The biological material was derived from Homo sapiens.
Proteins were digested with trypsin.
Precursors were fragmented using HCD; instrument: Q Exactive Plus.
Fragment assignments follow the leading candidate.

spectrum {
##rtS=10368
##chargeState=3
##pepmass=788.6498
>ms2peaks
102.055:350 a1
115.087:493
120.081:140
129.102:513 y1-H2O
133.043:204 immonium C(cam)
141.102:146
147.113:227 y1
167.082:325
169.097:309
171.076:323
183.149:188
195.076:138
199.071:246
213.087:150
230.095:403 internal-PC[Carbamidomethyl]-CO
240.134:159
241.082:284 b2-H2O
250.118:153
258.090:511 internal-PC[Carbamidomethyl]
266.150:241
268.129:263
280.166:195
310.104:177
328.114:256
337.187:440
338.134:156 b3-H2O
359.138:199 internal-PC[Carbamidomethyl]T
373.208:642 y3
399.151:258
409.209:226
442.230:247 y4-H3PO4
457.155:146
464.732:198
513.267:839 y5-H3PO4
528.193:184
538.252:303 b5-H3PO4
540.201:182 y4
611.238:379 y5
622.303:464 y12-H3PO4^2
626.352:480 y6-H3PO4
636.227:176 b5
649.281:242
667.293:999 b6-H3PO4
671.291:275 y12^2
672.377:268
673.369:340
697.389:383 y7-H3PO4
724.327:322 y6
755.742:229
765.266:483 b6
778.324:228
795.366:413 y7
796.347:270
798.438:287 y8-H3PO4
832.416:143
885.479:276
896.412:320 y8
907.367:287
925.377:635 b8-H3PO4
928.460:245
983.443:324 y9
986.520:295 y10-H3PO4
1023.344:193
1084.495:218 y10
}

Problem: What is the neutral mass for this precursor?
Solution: With 1.00728 as the proton mass, (m/z − 1.00728) × 3 = 2362.928 Da.

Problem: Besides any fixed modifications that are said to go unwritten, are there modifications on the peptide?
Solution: Yes, this peptide has phosphorylation on S5, carbamidomethylation on C10 and phosphorylation on S17.

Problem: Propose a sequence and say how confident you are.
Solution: EEPLS[Phospho]EEEPC[Carbamidomethyl]TSTAIAS[Phospho]PEK
Chance of being right: 0.99